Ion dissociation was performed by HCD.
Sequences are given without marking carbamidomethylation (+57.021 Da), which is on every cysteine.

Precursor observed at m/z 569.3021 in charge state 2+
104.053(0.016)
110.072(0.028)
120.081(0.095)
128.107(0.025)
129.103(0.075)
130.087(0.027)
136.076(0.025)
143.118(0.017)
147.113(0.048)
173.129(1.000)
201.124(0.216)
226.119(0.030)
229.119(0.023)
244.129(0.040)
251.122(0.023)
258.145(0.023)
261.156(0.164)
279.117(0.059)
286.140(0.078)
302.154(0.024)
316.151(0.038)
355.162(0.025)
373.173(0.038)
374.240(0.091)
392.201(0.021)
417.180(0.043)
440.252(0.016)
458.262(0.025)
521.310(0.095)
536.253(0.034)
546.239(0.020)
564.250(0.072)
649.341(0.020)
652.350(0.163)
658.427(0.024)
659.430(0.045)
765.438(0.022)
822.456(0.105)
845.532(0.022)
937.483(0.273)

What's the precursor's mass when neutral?
Computed: 1136.590 Da. Method: (m/z − 1.00728) × 2.

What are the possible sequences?
- SLDGIMFINK (prob. 99%)

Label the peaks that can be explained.
147.113 [y(1)], 261.156 [y(2)], 374.240 [y(3)], 521.310 [y(4)], 652.350 [y(5)], 765.438 [y(6)], 822.456 [y(7)], 937.483 [y(8)], 201.124 [b(2)], 316.151 [b(3)], 373.173 [b(4)], 129.103 [y(1)-H2O], 130.087 [y(1)-NH3], 244.129 [y(2)-NH3], 355.162 [b(4)-H2O], 173.129 [a(2)], 229.119 [int(LD)], 251.122 [int(MF-CO)], 279.117 [int(MF)], 286.140 [int(LDG)], 302.154 [int(GIM)], 392.201 [int(IMF)], 417.180 [int(DGIM)], 104.053 [imm(M)], 120.081 [imm(F)]

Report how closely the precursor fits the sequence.
Calculated m/z: 569.3023; error: -0.3 ppm.

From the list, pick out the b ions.
b2, b3 and b4.

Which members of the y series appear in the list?
y1, y2, y3, y4, y5, y6, y7 and y8.

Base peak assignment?
Identity of m/z 173.129: a(2) - the first 2 residues (SL), charge 1+, minus CO.